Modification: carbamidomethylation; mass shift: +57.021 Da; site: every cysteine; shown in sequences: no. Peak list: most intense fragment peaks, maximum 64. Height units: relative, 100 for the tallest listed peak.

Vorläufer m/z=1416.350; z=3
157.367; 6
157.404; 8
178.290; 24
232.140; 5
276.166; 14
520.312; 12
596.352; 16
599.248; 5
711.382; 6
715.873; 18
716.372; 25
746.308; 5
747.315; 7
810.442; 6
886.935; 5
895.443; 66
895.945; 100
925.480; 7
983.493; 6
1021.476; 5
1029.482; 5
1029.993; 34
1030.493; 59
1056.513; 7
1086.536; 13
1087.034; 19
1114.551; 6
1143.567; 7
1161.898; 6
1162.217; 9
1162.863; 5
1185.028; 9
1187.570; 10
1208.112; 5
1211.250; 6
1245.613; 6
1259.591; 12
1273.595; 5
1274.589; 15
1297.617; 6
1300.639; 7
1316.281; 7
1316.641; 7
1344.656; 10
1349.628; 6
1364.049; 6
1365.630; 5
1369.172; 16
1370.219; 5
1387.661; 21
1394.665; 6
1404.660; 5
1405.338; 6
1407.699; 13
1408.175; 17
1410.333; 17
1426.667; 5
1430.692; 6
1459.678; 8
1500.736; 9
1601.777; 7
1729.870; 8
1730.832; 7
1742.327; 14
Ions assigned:
596.352  y5+
711.382  y6+
810.442  y7+
925.480  y8+
1056.513  y9+
1187.570  y10+
1274.589  y11+
1387.661  y12+
1500.736  y13+
1601.777  y14+
1729.870  y16+
1030.493  y19++
1087.034  y20++
1394.665  y26++
1114.551  b11+
1245.613  b12+
1344.656  b13+
1459.678  b14+
1259.591  b24++
1430.692  b28++
1021.476  y19-H2O++
1029.482  b20-NH3++
1365.630  b27-NH3++
1410.333  parent-H2O+++
Ranked matches:
  TSLGPNGLDKMMVDKDGDVTITNDGATILSMMDVDHQIAK (fairly high, 90%)
Modified residues: none | Elemental formula: C177H296N48O64S4 | Calculated mass: 4246.0266 Da | Bonds covered: 17 of 39 | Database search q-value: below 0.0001 | Protein match: T-complex protein 1 subunit epsilon (Cct5, P80316) | Protein's organism: Mus musculus | Measured neutral mass: 4246.028 Da | Order not fixed by the main ion series: T1-M11, K15-T20, T22-D24, G25-A26, H36-K40

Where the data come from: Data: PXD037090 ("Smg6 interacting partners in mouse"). Species: Mus musculus. Conditions of this sample: material: chromatoid body from testis; genotype: Smg6 germ-cell conditional knockout (Ngn3-Cre); extract: DDX4 immunoprecipitation (chromatoid body isolation). The digest was prepared with trypsin. Mass spectrometer LTQ Orbitrap Elite, fragmentation HCD.